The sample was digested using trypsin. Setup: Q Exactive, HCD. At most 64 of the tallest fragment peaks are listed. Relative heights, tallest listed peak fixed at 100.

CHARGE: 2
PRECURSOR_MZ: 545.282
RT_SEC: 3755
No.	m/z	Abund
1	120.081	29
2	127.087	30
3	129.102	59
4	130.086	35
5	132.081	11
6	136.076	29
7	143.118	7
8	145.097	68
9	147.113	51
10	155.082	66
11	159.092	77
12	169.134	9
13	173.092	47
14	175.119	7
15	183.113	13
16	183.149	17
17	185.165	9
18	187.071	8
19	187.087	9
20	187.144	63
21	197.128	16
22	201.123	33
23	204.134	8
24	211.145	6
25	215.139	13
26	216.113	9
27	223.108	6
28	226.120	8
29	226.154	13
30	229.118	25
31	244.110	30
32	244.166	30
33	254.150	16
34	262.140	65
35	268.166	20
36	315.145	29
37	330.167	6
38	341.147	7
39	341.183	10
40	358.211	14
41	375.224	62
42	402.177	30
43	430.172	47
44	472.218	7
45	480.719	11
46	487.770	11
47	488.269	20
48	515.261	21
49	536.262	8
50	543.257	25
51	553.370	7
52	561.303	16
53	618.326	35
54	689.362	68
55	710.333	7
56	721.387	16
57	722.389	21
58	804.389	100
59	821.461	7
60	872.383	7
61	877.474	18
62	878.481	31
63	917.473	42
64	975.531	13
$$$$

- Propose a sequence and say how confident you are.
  {"ATIDAGWIDK": "99%"}

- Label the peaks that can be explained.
  - 129.102: y1-18
- 130.086: y1-17
- 145.097: a2
- 147.113: y1
- 155.082: b2-18
- 159.092: Imm-W
- 173.092: b2
- 187.071: internal DA
- 187.144: internal TI-28
- 197.128: internal TI-18
- 201.123: internal ID-28
- 215.139: internal TI
- 216.113: internal GW-28
- 229.118: internal ID
- 244.110: internal GW
- 262.140: y2
- 268.166: b3-18
- 315.145: internal AGW
- 330.167: internal TID
- 375.224: y3
- 430.172: internal DAGW
- 472.218: internal GWID
- 561.303: y4
- 618.326: y5
- 689.362: y6
- 804.389: y7
- 917.473: y8

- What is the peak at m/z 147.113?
  The signal at m/z 147.113 is annotated y1: the last residue (K), charge 1+.

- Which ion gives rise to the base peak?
  Assignment for m/z 804.389: y7, i.e. the last 7 residues (DAGWIDK), charge 1+.

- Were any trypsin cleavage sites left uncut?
  Count: 0.

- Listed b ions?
  b2.